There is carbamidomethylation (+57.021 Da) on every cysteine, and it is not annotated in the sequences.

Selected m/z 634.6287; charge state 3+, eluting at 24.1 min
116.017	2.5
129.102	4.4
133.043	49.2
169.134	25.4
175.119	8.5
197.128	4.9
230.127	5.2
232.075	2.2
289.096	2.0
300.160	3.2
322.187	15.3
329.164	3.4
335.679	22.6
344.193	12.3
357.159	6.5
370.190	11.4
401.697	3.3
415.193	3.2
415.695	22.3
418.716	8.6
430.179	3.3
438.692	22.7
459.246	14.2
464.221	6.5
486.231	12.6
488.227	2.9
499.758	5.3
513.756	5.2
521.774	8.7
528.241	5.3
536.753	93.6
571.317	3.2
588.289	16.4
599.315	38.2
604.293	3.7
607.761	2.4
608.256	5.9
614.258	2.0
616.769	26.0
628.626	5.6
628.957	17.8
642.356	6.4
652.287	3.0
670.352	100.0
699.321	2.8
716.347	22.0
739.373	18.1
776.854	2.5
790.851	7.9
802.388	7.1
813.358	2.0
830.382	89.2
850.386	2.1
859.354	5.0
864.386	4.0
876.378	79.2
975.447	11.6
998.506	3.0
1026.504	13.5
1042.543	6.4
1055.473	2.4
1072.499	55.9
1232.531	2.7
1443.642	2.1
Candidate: REEALACPVCQEHFR 0.99
Modified residues: only the fixed ones
Molecular formula: C79H124N26O25S2
Mass error: -1.6 ppm
Intensity explained: 90%
Bond coverage: 12 of 14
Observed mass: 1900.864 Da
Ion assignments: 133.043 (immonium C(cam)), 169.134 (int(PV-CO)), 175.119 (y1), 197.128 (int(PV)), 230.127 (y3++), 232.075 (int(AC)), 289.096 (int(CQ)), 300.160 (b5++), 322.187 (y2), 335.679 (b6++), 357.159 (int(CPV)), 415.193 (b3), 415.695 (b7++), 430.179 (y6-NH3++), 438.692 (y6++), 459.246 (y3), 464.221 (b8++), 486.231 (b4), 488.227 (y7++), 513.756 (b9++), 528.241 (y8-NH3++), 536.753 (y8++), 571.317 (a5), 588.289 (y4), 599.315 (b5), 607.761 (y9-H2O++), 608.256 (y9-NH3++), 614.258 (int(PVCQE)), 616.769 (y9++), 628.626 (precursor-H2O+++), 628.957 (precursor-NH3+++), 642.356 (a6), 652.287 (y10++), 670.352 (b6), 699.321 (y5-NH3), 716.347 (y5), 790.851 (b13++), 802.388 (a7), 813.358 (b7-NH3), 830.382 (b7), 859.354 (y6-NH3), 864.386 (b14++), 876.378 (y6), 975.447 (y7), 998.506 (a9), 1026.504 (b9), 1055.473 (y8-NH3), 1072.499 (y8), 1232.531 (y9), 1443.642 (b12)

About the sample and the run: Sample conditions: run type: standard. Fragmentation | HCD. Source: synthetic peptides.